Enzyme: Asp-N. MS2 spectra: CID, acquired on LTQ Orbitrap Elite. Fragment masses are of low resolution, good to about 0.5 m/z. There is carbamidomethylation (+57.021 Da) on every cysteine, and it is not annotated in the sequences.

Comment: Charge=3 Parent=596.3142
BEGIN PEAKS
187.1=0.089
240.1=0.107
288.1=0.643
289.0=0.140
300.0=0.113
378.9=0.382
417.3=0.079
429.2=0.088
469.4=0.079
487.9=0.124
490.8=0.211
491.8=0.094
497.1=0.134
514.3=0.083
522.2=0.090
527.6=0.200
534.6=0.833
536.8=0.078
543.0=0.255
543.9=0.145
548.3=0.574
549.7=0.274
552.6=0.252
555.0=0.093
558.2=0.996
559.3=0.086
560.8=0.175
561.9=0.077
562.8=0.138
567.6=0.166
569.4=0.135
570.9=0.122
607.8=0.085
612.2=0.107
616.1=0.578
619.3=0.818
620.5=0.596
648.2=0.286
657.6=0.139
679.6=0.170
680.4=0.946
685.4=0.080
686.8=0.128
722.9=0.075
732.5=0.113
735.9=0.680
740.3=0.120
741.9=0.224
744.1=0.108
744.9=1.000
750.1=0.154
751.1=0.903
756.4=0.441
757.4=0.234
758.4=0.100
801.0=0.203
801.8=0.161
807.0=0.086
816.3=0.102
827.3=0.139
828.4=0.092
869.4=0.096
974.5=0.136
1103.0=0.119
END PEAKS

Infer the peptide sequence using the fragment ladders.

Precursor neutral mass is 1785.921 Da (m/z 596.3142, charge state 3+).

We read the y series from the C-terminus, starting from water plus a proton (19.018):
y2 288.1: +269.1 = a gap, perhaps L/I + R
y3 417.3: +129.2 = E
y4 548.3: +131.0 = M
y5 619.3: +71.0 = A
y6 756.4: +137.1 = H
y7 827.3: +70.9 = A
y8 974.5: +147.2 = F
MH+ minus the last y ion: 812.4 = residues left unassigned

The b series goes from the N-terminus, and its starting value is a proton (1.007):
b? 187.1: +186.1 = a gap, perhaps W, or A + D, or E + G, or S + V
b? 300.0: +112.9 = L/I
b? 429.2: +129.2 = E
b? 685.4: +256.2 = a gap consistent with K/Q + K/Q

From b 685.4, y 974.5 and the neutral mass: 128.0 = K/Q

These steps get as far as <186.1>LE<256.2>(K/Q)FAHAME<269.1>, leaving the gaps open. Any L could be I.

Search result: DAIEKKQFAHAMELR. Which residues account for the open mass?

Gap 186.1 -> DA (186.064)
Gap 256.2 -> KK (256.190)
Gap 269.1 -> LR (269.185)
Whole peptide: calculated 1785.920 Da, measured 1785.921.

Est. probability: 99%
What each peak is: b2 at 187.1; y2 at 288.1; b3 at 300.0; y6^2 at 378.9; y3 at 417.3; b4 at 429.2; y8^2 at 487.9; y13^3 at 534.6; y4 at 548.3; y14^3 at 558.2; y10^2 at 616.1; y5 at 619.3; b6 at 685.4; y6 at 756.4; y6+i at 757.4; y13^2 at 801.0; b14^2 at 807.0; y7 at 827.3; y7+i at 828.4; y8 at 974.5